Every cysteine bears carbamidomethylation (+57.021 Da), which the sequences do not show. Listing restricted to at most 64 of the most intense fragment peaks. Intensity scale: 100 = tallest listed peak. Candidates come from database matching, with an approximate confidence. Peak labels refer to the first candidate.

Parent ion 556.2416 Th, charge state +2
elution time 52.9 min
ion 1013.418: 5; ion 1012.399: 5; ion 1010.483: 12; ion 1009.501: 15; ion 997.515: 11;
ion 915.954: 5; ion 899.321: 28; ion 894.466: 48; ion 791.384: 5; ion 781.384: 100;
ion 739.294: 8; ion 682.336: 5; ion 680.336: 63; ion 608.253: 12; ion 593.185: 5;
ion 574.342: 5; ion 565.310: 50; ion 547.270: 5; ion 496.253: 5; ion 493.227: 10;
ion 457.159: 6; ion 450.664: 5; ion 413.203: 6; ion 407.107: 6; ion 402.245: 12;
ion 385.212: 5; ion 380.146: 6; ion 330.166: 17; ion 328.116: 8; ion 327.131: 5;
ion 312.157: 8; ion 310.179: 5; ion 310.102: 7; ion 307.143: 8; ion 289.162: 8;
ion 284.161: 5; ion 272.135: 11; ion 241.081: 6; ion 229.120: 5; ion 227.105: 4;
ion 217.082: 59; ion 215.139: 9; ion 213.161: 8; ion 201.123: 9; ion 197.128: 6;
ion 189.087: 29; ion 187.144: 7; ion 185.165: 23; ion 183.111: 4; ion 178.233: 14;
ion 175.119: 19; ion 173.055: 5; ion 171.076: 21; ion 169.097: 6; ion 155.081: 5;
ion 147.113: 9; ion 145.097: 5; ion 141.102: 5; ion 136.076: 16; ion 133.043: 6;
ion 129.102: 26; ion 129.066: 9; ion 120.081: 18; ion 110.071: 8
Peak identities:
899.321 y6
129.102 y1-H2O
185.165 a2
608.253 y4
493.227 y3
147.113 y1
307.143 y2
739.294 y5
213.161 b2
133.043 Imm-C(cam)
1012.399 y7
Likeliest peptide: VLCMDWCK (90%)
Modified residues: only the fixed ones; Monoisotopic mass: 1110.4660 Da; Share of listed intensity explained: 16%; Bond coverage: 7 of 7; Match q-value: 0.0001; From protein: Guanine nucleotide-binding protein subunit beta-5 (Gnb5, P62881); Location: 108-115
Probable co-eluting peptide: TDLTDYLNR/2 at m/z 555.78, with y1 175.119, b2 217.082, y2 289.162, b3 330.166, y3 402.245, y4 565.310, y5 680.336, y6 781.384, y7 894.466, y8 1009.501

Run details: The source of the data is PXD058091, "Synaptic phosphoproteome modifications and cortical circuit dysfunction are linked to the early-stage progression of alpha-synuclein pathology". The sample was taken from Mus musculus. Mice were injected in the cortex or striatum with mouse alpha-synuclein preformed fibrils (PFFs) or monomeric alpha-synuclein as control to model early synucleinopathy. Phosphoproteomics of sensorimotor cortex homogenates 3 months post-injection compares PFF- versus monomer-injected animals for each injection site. Sample details: strain: C57; material: sensorimotor cortex homogenate; treatment: monomeric alpha-synuclein (control); time: 3 months post-injection; extract: phosphopeptide enrichment (PolyMAC). Cleaved with trypsin. Recorded with HCD fragmentation (instrument: Orbitrap Fusion Lumos).